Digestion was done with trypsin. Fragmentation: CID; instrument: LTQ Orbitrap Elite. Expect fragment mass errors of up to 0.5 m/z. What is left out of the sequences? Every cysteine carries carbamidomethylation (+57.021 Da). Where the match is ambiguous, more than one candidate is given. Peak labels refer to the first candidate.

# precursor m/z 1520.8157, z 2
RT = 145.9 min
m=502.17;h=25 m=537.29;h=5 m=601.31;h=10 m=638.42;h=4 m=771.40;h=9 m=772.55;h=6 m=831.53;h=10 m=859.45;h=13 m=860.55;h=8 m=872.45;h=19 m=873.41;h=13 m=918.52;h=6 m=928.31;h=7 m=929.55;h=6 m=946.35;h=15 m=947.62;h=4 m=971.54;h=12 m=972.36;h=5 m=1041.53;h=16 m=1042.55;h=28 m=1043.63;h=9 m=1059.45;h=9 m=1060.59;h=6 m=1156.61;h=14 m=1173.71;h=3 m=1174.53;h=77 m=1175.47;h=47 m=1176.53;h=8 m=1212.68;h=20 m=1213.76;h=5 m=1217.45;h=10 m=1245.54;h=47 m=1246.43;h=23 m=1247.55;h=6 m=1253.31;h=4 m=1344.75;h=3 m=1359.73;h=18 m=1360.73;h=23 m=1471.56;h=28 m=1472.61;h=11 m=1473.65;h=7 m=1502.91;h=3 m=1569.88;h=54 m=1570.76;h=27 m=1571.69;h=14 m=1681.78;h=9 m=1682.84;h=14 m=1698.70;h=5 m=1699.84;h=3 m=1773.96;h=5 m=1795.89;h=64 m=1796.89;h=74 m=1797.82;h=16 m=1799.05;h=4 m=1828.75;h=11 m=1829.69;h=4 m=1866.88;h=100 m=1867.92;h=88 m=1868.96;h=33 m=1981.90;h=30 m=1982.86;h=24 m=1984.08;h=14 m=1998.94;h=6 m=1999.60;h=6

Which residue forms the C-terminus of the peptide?
Arginine, i.e. R.

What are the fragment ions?
  502.17 y4
  601.31 y5
  771.40 y7
  872.45 y8
  971.54 y9
  1042.55 y10
  1212.68 y12
  1359.73 y13
  1569.88 y15
  1795.89 y17
  1866.88 y18
  1981.90 y19
  1344.75 y27++
  537.29 b6
  859.45 b10
  946.35 b11
  1059.45 b12
  1174.53 b13
  1245.54 b14
  1471.56 b16
  1681.78 b18
  1828.75 b19
  1998.94 b21
  928.31 b11-H2O
  1041.53 b12-H2O
  1156.61 b13-H2O
  918.52 a11
  1217.45 y24++ or a14
  860.55 b10 iso1
  873.41 y8 iso1
  972.36 y9 iso1
  1043.63 y10 iso1
  1060.59 b12 iso1
  1175.47 b13 iso1
  1213.76 y12 iso1
  1246.43 b14 iso1
  1472.61 b16 iso1
  1570.76 y15 iso1
  1796.89 y17 iso1
  1829.69 b19 iso1
  1867.92 y18 iso1
  1982.86 y19 iso1

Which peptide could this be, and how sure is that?
(pyro)-QAGIALAGGHSIDAPEPIFGLAVTGIVPTER [99%]

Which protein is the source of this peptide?
Selenide, water dikinase (selD, P66794), residues 131 to 161.

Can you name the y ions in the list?
y4, y5, y7, y8, y9, y10, y12, y13, y15, y17, y18, y19 and y27.

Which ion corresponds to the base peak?
m/z 1866.88 is y18: the last 18 residues (APEPIFGLAVTGIVPTER), charge 1+.

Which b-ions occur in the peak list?
b6, b10, b11, b12, b13, b14, b16, b18, b19 and b21.